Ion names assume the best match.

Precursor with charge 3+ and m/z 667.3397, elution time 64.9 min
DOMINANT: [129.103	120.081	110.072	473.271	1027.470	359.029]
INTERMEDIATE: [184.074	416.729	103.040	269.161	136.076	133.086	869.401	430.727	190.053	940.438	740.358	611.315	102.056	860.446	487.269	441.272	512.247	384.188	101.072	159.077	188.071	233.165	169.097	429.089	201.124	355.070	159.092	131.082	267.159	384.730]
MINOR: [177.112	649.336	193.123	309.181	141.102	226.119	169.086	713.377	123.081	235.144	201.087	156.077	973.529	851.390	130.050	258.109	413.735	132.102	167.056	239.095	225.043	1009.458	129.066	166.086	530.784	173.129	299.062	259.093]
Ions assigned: 120.08 [imm. F], 110.07 [imm. H], 1027.47 [y9], 269.16 [y2], 869.40 [y7], 430.73 [b7++], 190.05 [b1], 940.44 [y8], 740.36 [y6], 611.32 [y5], 102.06 [imm. E], 860.45 [b7], 487.27 [b8++], 512.25 [y4], 384.19 [y3], 101.07 [imm. Q], 713.38 [b6], 973.53 [b8], 851.39 [y7-H2O], 132.10 [y1], 1009.46 [y9-H2O], 530.78 [b9++]
Shortlist:
1) (+42.01)-M(+15.99)KRAPAFLSAEEVQDHL (prob. 99%)
Molecular formula: C87H138N24O28S | Calculated mass: 1998.9833 Da | Mass error: +7.0 ppm | Share of listed intensity explained: 42% | Cleavages seen: 12 of 16 | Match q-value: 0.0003 | Precursor neutral mass: 1998.997 Da

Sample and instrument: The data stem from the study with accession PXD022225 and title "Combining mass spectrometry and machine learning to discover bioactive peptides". Organism: Mus musculus. Recorded for this sample: material: brain; strain: C57BL/KS; genotype: Lepr db/+; health: lean control; time: age 15 weeks. Protease: none. Which fragmentation method? HCD.